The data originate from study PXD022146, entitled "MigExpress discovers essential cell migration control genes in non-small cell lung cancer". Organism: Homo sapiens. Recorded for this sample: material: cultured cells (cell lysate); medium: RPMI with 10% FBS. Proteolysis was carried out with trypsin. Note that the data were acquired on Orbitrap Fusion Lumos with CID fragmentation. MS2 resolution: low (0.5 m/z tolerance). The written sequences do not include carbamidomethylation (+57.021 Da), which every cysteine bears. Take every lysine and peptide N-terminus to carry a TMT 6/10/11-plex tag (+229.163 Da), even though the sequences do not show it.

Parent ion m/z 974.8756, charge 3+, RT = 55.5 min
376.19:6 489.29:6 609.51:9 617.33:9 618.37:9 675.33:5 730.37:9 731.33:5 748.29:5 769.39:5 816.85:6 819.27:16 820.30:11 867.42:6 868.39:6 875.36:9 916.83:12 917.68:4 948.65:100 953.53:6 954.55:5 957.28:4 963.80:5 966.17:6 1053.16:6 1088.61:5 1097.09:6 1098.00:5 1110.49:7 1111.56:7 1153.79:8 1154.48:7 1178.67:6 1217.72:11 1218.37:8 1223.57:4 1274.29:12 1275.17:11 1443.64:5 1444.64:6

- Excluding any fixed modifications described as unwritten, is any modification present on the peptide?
  No, none.

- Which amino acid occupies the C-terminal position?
  Lysine, K.

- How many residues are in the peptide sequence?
  21 residues long.

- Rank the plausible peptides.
  IQNYAPAFTMLGYLNEHLQLK
Chance of being right: 0.99

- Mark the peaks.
  y1 376.19; y2 489.29; y3 617.33; y4 730.37; y4 13C 731.33; b4 748.29; b5 819.27; y5 867.42; b15++ 963.80; b17++ 1097.09; y7 1110.49; b18++ 1153.79; b19++ or y19-H2O++ 1217.72; y8 1223.57; b20++ 1274.29; y10 1443.64

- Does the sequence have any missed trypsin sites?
  No missed sites.